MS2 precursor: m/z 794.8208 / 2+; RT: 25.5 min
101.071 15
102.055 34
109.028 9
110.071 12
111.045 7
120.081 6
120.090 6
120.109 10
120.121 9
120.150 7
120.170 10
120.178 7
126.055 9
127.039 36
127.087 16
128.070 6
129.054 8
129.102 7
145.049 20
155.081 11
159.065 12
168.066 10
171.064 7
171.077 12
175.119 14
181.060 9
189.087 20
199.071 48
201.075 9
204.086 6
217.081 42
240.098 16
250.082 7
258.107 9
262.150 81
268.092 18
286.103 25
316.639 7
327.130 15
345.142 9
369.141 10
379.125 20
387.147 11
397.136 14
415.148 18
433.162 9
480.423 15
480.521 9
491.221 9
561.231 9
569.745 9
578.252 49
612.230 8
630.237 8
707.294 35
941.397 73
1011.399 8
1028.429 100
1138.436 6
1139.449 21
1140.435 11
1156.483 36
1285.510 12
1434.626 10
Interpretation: ESSEQSFSESNDSR 0.99
Mods: none | Backbone bonds with an ion: 9 of 13 | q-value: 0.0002 | Protein: GEO03726p1 (RYBP, Q9W215)
Interpreted peaks: 101.07 is imm Q, 102.06 is a1, 120.08 is imm F, 175.12 is y1, 189.09 is a2, 199.07 is b2-H2O, 217.08 is b2, 240.10 is int EQ-H2O, 258.11 is int EQ, 262.15 is y2, 286.10 is b3-H2O, 327.13 is int SEQ-H2O, 345.14 is int SEQ, 415.15 is b4-H2O, 433.16 is b4, 491.22 is y4, 561.23 is y5-NH3, 569.75 is y10-H2O²⁺, 578.25 is y5, 630.24 is b6-H2O, 707.29 is y6, 941.40 is y8, 1011.40 is b9, 1028.43 is y9, 1139.45 is y10-NH3, 1156.48 is y10

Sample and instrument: The sample under study is from Drosophila melanogaster. Proteolysis: trypsin. The instrument was Q Exactive, and the fragmentation method was HCD.